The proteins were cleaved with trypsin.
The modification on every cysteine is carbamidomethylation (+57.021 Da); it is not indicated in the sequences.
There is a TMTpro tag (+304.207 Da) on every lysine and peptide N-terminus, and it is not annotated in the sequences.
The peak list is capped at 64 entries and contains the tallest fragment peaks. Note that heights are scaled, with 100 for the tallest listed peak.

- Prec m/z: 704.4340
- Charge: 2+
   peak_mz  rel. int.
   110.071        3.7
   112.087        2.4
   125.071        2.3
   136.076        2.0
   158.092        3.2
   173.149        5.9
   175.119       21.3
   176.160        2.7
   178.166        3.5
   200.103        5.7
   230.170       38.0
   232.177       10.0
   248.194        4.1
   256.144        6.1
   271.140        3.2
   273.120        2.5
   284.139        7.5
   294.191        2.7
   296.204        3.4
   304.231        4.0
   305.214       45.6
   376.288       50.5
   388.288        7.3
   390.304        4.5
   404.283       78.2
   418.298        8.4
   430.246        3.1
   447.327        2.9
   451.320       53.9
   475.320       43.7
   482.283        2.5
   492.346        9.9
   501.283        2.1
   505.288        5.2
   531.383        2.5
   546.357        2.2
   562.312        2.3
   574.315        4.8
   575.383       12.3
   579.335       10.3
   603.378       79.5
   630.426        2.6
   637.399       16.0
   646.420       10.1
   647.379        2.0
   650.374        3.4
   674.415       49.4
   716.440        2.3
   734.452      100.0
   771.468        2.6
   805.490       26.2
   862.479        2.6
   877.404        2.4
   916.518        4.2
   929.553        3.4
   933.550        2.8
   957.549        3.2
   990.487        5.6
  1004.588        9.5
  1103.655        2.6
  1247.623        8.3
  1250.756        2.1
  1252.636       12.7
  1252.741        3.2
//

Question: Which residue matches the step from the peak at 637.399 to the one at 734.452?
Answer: gap=97.053; residue=proline (P); residue mass=97.053

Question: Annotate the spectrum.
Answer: y1 +K (451.320), y2 +W (637.399), y3 +P (734.452), y4 +A (805.490), y5 +Q (933.550), y6 +A (1004.588), b1 +V (404.283), b2 +A (475.320), b3 +Q (603.378), b4 +A (674.415), b5 +P (771.468), b6 +W (957.549), y3-H2O (716.440), y5-NH3 (916.518), a1 (376.288), a2 (447.327), a3 (575.383), a4 (646.420), a6 (929.553), int AQ (200.103), int PW-CO (256.144), int AQA (271.140), int PW (284.139), cleaved tag (305.214)

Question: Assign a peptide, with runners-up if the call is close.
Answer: {"VAQAPWK": "99%"}

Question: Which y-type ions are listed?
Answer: y1, y2, y3, y4, y5 and y6.

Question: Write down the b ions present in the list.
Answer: b1, b2, b3, b4, b5 and b6.

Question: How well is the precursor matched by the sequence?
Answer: Compared with the calculated m/z (704.4338), the error amounts to +0.2 ppm.

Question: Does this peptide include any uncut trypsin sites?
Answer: None were missed.